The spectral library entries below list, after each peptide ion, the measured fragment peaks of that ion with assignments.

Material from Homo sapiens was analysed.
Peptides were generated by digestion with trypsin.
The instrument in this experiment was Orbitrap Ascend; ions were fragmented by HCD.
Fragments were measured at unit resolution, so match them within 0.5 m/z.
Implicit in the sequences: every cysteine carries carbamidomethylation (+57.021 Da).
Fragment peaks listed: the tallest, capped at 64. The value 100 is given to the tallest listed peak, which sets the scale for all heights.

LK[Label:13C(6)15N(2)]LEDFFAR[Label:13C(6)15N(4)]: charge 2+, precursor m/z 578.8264
m/z 119.99 intensité 9 (imm F)
m/z 136.06 intensité 7
m/z 137.06 intensité 52
m/z 155.12 intensité 6
m/z 173.09 intensité 5
m/z 175.13 intensité 5
m/z 183.19 intensité 3
m/z 185.09 intensité 10 (y1)
m/z 201.12 intensité 4
m/z 205.11 intensité 4
m/z 209.17 intensité 5
m/z 213.10 intensité 3
m/z 233.23 intensité 7 (b2-NH3)
m/z 240.05 intensité 5
m/z 242.08 intensité 4
m/z 250.12 intensité 10 (b2)
m/z 256.15 intensité 5 (y2)
m/z 278.09 intensité 4
m/z 284.12 intensité 3
m/z 298.11 intensité 4
m/z 358.18 intensité 4
m/z 363.35 intensité 6 (b3)
m/z 385.18 intensité 3
m/z 392.18 intensité 4
m/z 395.19 intensité 4
m/z 403.26 intensité 3 (y3)
m/z 413.28 intensité 4
m/z 454.39 intensité 4
m/z 466.29 intensité 5
m/z 468.38 intensité 3
m/z 513.33 intensité 7
m/z 522.26 intensité 24 (y8++)
m/z 523.21 intensité 4
m/z 528.30 intensité 3
m/z 550.33 intensité 20 (y4)
m/z 568.47 intensité 4
m/z 597.36 intensité 4
m/z 620.06 intensité 4
m/z 625.37 intensité 4
m/z 627.21 intensité 4
m/z 628.39 intensité 5
m/z 629.26 intensité 4
m/z 652.23 intensité 3
m/z 653.45 intensité 5
m/z 658.47 intensité 4
m/z 665.43 intensité 13 (y5)
m/z 713.50 intensité 4
m/z 714.42 intensité 4
m/z 715.36 intensité 4
m/z 738.38 intensité 4
m/z 739.42 intensité 8
m/z 740.48 intensité 4
m/z 742.44 intensité 3
m/z 748.22 intensité 3
m/z 776.37 intensité 11 (y6-H2O)
m/z 794.42 intensité 36 (y6)
m/z 840.39 intensité 4
m/z 852.50 intensité 4
m/z 854.54 intensité 4
m/z 889.50 intensité 12 (y7-H2O)
m/z 907.52 intensité 100 (y7)
m/z 908.53 intensité 7 (y7 iso1)
m/z 1019.58 intensité 6
m/z 1043.69 intensité 5 (y8)
Conf.: very strong

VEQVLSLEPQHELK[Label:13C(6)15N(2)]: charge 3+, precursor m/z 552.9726
m/z 137.06 intensité 6 (y1-H2O)
m/z 155.09 intensité 8 (y1)
m/z 173.11 intensité 13
m/z 182.14 intensité 5
m/z 183.10 intensité 13
m/z 185.13 intensité 11
m/z 200.17 intensité 23
m/z 201.13 intensité 47 (a2)
m/z 213.02 intensité 6
m/z 218.14 intensité 6
m/z 228.04 intensité 10
m/z 229.09 intensité 20 (b2)
m/z 240.06 intensité 10
m/z 242.98 intensité 5
m/z 258.03 intensité 13
m/z 267.09 intensité 7
m/z 268.18 intensité 10 (y2)
m/z 311.14 intensité 5
m/z 339.15 intensité 9 (b3-H2O)
m/z 341.09 intensité 6
m/z 357.15 intensité 22 (b3)
m/z 363.20 intensité 5
m/z 379.36 intensité 7 (y3-H2O)
m/z 380.26 intensité 21 (y3-NH3 or y6++)
m/z 393.19 intensité 7
m/z 411.23 intensité 7
m/z 423.28 intensité 5
m/z 428.30 intensité 5
m/z 435.63 intensité 13
m/z 443.27 intensité 7
m/z 444.34 intensité 9
m/z 456.17 intensité 7 (b4)
m/z 492.21 intensité 10
m/z 501.37 intensité 5 (y8++)
m/z 516.43 intensité 5 (y4-H2O)
m/z 533.16 intensité 5
m/z 534.33 intensité 20 (y4)
m/z 544.11 intensité 6
m/z 544.77 intensité 14 (y9++)
m/z 572.38 intensité 14
m/z 601.38 intensité 19 (y10++)
m/z 605.31 intensité 13
m/z 650.66 intensité 8
m/z 652.42 intensité 8
m/z 661.44 intensité 5
m/z 700.35 intensité 5
m/z 701.48 intensité 9
m/z 706.13 intensité 25 (y12-H2O++)
m/z 714.69 intensité 7
m/z 734.27 intensité 5
m/z 742.48 intensité 7 (y6-NH3)
m/z 758.48 intensité 11
m/z 759.48 intensité 100 (y6)
m/z 760.44 intensité 8 (y6 iso1)
m/z 779.43 intensité 5 (y13++)
m/z 821.46 intensité 5
m/z 863.52 intensité 6
m/z 870.52 intensité 15 (y7-H2O or a8)
m/z 888.53 intensité 24 (y7)
m/z 934.46 intensité 10
m/z 1001.55 intensité 15 (y8)
m/z 1088.68 intensité 39 (y9)
m/z 1089.51 intensité 5 (y9 iso1)
m/z 1201.74 intensité 24 (y10)
Conf.: very strong

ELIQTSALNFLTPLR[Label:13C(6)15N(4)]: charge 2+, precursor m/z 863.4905
m/z 155.07 intensité 18
m/z 157.10 intensité 11
m/z 185.06 intensité 36 (y1)
m/z 215.10 intensité 33 (a2)
m/z 225.18 intensité 15 (b2-H2O)
m/z 226.13 intensité 11
m/z 240.14 intensité 13
m/z 242.09 intensité 50
m/z 243.12 intensité 37
m/z 244.06 intensité 12
m/z 254.08 intensité 10
m/z 338.18 intensité 11 (b3-H2O)
m/z 341.21 intensité 23
m/z 342.06 intensité 12
m/z 357.10 intensité 15
m/z 371.07 intensité 12
m/z 377.17 intensité 12 (y3-H2O)
m/z 395.25 intensité 36 (y3)
m/z 398.22 intensité 42
m/z 399.21 intensité 16
m/z 441.84 intensité 41
m/z 446.19 intensité 12
m/z 463.23 intensité 12
m/z 466.23 intensité 16 (b4-H2O)
m/z 470.21 intensité 23
m/z 496.26 intensité 36 (y4)
m/z 526.33 intensité 12
m/z 541.31 intensité 32
m/z 542.31 intensité 13
m/z 574.91 intensité 11
m/z 595.33 intensité 13
m/z 609.45 intensité 27 (y5)
m/z 611.30 intensité 10
m/z 612.38 intensité 24
m/z 659.36 intensité 12
m/z 682.61 intensité 13
m/z 683.48 intensité 11
m/z 684.45 intensité 11
m/z 697.29 intensité 20
m/z 698.36 intensité 27
m/z 699.38 intensité 11
m/z 727.42 intensité 11
m/z 733.37 intensité 10
m/z 755.54 intensité 10
m/z 783.39 intensité 10
m/z 785.48 intensité 34
m/z 786.42 intensité 10
m/z 870.56 intensité 40 (y7)
m/z 882.57 intensité 45
m/z 883.50 intensité 28
m/z 973.63 intensité 25
m/z 974.57 intensité 16
m/z 983.63 intensité 36 (y8)
m/z 1025.14 intensité 18
m/z 1054.63 intensité 34 (y9)
m/z 1080.67 intensité 11
m/z 1117.73 intensité 14 (b10)
m/z 1141.64 intensité 46 (y10)
m/z 1157.64 intensité 11
m/z 1166.47 intensité 23
m/z 1242.75 intensité 100 (y11)
m/z 1337.62 intensité 16
m/z 1353.67 intensité 11
m/z 1370.79 intensité 54 (y12)
Conf.: very strong

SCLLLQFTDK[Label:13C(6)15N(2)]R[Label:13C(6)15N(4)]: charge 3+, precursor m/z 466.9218
m/z 131.05 intensité 30
m/z 143.08 intensité 19
m/z 173.10 intensité 20
m/z 175.10 intensité 21
m/z 183.10 intensité 19
m/z 185.18 intensité 40 (y1)
m/z 197.10 intensité 20
m/z 199.19 intensité 70
m/z 201.07 intensité 26
m/z 213.12 intensité 28
m/z 215.09 intensité 25
m/z 227.16 intensité 53
m/z 242.09 intensité 30
m/z 246.14 intensité 34
m/z 248.07 intensité 60 (b2)
m/z 252.15 intensité 33
m/z 270.15 intensité 22
m/z 272.12 intensité 89
m/z 273.16 intensité 31
m/z 278.15 intensité 47
m/z 284.21 intensité 21
m/z 295.13 intensité 49
m/z 301.12 intensité 29
m/z 313.12 intensité 20
m/z 321.17 intensité 99 (y2)
m/z 322.14 intensité 18
m/z 355.20 intensité 23
m/z 361.19 intensité 30 (b3)
m/z 383.15 intensité 18
m/z 395.18 intensité 19
m/z 397.39 intensité 33
m/z 398.18 intensité 60
m/z 401.21 intensité 25
m/z 406.98 intensité 19 (y6++)
m/z 412.24 intensité 31
m/z 416.08 intensité 59
m/z 436.36 intensité 21 (y3)
m/z 445.40 intensité 22
m/z 463.27 intensité 56 (y7++)
m/z 474.18 intensité 26 (b4)
m/z 490.24 intensité 21
m/z 514.32 intensité 100
m/z 515.35 intensité 27
m/z 519.75 intensité 38 (y8++)
m/z 525.31 intensité 28
m/z 529.25 intensité 41
m/z 530.32 intensité 22
m/z 531.24 intensité 33
m/z 537.30 intensité 36 (y4)
m/z 576.35 intensité 33 (y9++)
m/z 577.33 intensité 31
m/z 598.40 intensité 20
m/z 627.44 intensité 36
m/z 643.34 intensité 32
m/z 644.35 intensité 33
m/z 684.42 intensité 100 (y5)
m/z 685.53 intensité 18 (y5 iso1)
m/z 690.48 intensité 28
m/z 754.37 intensité 22
m/z 771.34 intensité 29
m/z 794.47 intensité 20 (y6-H2O)
m/z 795.53 intensité 26
m/z 812.44 intensité 84 (y6)
m/z 925.54 intensité 71 (y7)
Conf.: very strong

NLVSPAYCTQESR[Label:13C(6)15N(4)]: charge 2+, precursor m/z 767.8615
m/z 141.09 intensité 5
m/z 143.08 intensité 3
m/z 155.18 intensité 6
m/z 169.13 intensité 4
m/z 183.11 intensité 6
m/z 185.11 intensité 6 (y1)
m/z 187.06 intensité 5
m/z 200.11 intensité 41 (a2)
m/z 201.06 intensité 2
m/z 210.96 intensité 3
m/z 228.15 intensité 30 (b2)
m/z 229.16 intensité 3
m/z 246.08 intensité 3
m/z 256.00 intensité 5
m/z 266.13 intensité 2
m/z 268.10 intensité 5
m/z 272.22 intensité 6 (y2)
m/z 299.12 intensité 3
m/z 300.13 intensité 5
m/z 309.12 intensité 3 (b3-H2O)
m/z 310.15 intensité 5 (b3-NH3)
m/z 312.10 intensité 3
m/z 327.19 intensité 23 (b3)
m/z 342.10 intensité 3
m/z 396.17 intensité 2
m/z 397.21 intensité 3 (b4-NH3)
m/z 401.17 intensité 3 (y3)
m/z 413.11 intensité 4
m/z 414.26 intensité 8 (b4)
m/z 435.31 intensité 3
m/z 457.68 intensité 3
m/z 484.35 intensité 2
m/z 512.53 intensité 4
m/z 514.26 intensité 3
m/z 561.23 intensité 21 (y9++)
m/z 589.04 intensité 3
m/z 604.79 intensité 10 (y10++)
m/z 617.77 intensité 3
m/z 630.28 intensité 11 (y5)
m/z 631.21 intensité 4 (y5 iso1)
m/z 632.58 intensité 3
m/z 639.48 intensité 3
m/z 645.12 intensité 3
m/z 654.48 intensité 3 (y11++)
m/z 715.47 intensité 5
m/z 750.42 intensité 2
m/z 758.91 intensité 6 (prec-H2O++)
m/z 790.39 intensité 18 (y6)
m/z 812.84 intensité 3
m/z 830.63 intensité 4
m/z 850.25 intensité 3
m/z 895.54 intensité 2
m/z 953.49 intensité 18 (y7)
m/z 1005.51 intensité 3
m/z 1024.49 intensité 10 (y8)
m/z 1049.26 intensité 3
m/z 1103.52 intensité 4 (y9-H2O)
m/z 1121.55 intensité 90 (y9)
m/z 1122.41 intensité 6 (y9 iso1)
m/z 1190.62 intensité 3 (y10-H2O)
m/z 1191.61 intensité 3 (y10-NH3)
m/z 1208.55 intensité 100 (y10)
m/z 1209.59 intensité 5 (y10 iso1)
m/z 1307.56 intensité 31 (y11)
Conf.: very strong